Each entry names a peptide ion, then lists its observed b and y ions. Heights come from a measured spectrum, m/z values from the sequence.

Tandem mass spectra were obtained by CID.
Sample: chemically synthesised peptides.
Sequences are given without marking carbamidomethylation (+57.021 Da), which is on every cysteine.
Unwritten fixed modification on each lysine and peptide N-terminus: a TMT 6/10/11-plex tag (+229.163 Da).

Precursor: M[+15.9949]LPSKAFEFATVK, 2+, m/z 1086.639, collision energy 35
376.2757	639	y1
377.2056	230	b1
462.2736	60	y6^2
475.3441	300	y2
490.2897	190	b2
571.3264	60	y8^2
576.3918	240	y3
587.3424	10	b3
625.3726	10	b7^2
647.4290	190	y4
674.3745	60	b4
689.8939	20	b8^2
749.9553	30	y9^2
763.4281	60	b9^2
793.4713	50	y10^2
794.4974	549	y5
798.9467	300	b10^2
841.9977	889	y11^2
849.4705	240	b11^2
899.0047	879	b12^2
923.5400	160	y6
1031.6323	250	b5
1070.6084	240	y7
1102.6694	80	b6
1141.6455	330	y8
1249.7379	100	b7
1378.7805	360	b8
1498.9033	110	y9
1525.8489	160	b9
1585.9354	40	y10
1596.8860	200	b10
1682.9882	999	y11
1697.9337	180	b11
1796.0723	220	y12
1797.0021	460	b12

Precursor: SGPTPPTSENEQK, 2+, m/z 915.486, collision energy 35
317.2022	80	b1
374.2237	100	b2
376.2757	80	y1
471.2765	30	b3
504.3343	160	y2
572.3242	519	b4
581.3011	20	y8^2
629.8275	370	y9^2
633.3769	50	y3
669.3769	10	b5
728.8777	20	y11^2
747.4199	170	y4
757.3884	70	y12^2
867.4774	70	b7
876.4624	70	y5
954.5094	30	b8
963.4944	120	y6
1064.5421	60	y7
1083.5520	110	b9
1161.5948	150	y8
1197.5948	50	b10
1258.6477	999	y9
1326.6375	140	b11
1359.6953	40	y10
1454.6960	90	b12
1456.7480	120	y11
1513.7695	140	y12

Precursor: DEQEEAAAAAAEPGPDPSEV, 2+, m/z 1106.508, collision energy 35
431.2137	40	y4
643.2933	20	y6
797.3676	999	y8
860.3835	10	b5
926.4102	260	y9
931.4206	20	b6
997.4473	180	y10
1002.4578	50	b7
1068.4844	250	y11
1073.4949	130	b8
1139.5215	90	y12
1144.5320	280	b9
1210.5586	40	y13
1215.5691	240	b10
1281.5957	10	y14
1286.6062	320	b11
1415.6488	979	b12